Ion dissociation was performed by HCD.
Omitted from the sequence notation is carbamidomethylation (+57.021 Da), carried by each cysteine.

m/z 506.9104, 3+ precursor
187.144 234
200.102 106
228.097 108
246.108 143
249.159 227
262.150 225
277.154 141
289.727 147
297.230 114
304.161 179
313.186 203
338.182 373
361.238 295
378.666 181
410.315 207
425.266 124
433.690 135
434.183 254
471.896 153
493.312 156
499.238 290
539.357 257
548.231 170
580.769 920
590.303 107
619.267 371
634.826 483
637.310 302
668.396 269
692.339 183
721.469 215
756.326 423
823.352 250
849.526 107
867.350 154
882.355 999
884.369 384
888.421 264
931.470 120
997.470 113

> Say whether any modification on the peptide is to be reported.
Modifications to report: none.

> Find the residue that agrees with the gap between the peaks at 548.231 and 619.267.
Gap of 71.036 observed, consistent with residue mass 71.037 for alanine (A).

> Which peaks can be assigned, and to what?
304.161 = y2+, 548.231 = y4+, 619.267 = y5+, 756.326 = y6+, 378.666 = y6++, 997.470 = y8+, 499.238 = y8++, 580.769 = y9++, 637.310 = y10++, 246.108 = b3+, 867.350 = y7-NH3+, 433.690 = y7-H2O++, 434.183 = y7-NH3++, 228.097 = b3-H2O+, 249.159 = internal IY-CO, 277.154 = internal IY

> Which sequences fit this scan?
SGTIYLQHADEER
Probability correct: 0.99
Close rivals: none in contention

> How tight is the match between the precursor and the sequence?
Calc. m/z 506.9110, error -1.1 ppm.

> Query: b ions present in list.
b3.